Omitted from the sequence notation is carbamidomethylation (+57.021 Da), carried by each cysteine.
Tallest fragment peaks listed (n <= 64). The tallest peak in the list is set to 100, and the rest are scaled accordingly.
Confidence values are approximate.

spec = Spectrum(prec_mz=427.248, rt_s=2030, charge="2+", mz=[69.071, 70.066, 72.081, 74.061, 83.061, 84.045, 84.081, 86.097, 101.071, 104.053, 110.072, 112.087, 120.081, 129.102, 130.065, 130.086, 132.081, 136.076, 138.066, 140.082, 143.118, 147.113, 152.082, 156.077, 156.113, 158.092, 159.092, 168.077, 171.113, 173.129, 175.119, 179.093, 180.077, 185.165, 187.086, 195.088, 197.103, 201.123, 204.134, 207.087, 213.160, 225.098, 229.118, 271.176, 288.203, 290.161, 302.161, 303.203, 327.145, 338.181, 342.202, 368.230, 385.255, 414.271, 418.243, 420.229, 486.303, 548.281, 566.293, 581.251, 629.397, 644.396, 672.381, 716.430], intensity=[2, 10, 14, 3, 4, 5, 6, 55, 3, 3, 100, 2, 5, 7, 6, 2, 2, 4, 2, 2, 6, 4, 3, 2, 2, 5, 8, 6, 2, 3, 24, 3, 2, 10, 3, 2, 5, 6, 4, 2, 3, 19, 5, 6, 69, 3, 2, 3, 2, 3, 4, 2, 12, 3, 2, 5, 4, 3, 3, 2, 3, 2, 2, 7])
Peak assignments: 175.12: y1 +R, 288.20: y2 +I, 629.40: y5 +LLD, 716.43: y6 +S, 225.10: b2 +HS, 338.18: b3 +L, 566.29: b5 +LD, 158.09: y1-NH3, 271.18: y2-NH3, 207.09: b2-H2O, 548.28: b5-H2O, 197.10: a2, 418.24: precursor-H2O++, 173.13: SL-CO internal, 201.12: SL internal, 229.12: LD internal, 342.20: LLD internal, 86.10: immonium L/I, 110.07: immonium H, 112.09: immonium R-NH3
Sequence: HSLLDIR (99%)
Bond coverage: 5 of 6
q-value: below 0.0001
Precursor neutral mass: 852.481 Da
Stretches of unproven order: L4-D5

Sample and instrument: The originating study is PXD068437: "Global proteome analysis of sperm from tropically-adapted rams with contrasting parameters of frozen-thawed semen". Source organism: Ovis aries. Sample details: strain: hair sheep. The protein sample was treated with trypsin for digestion. MS instrument: Q Exactive Plus.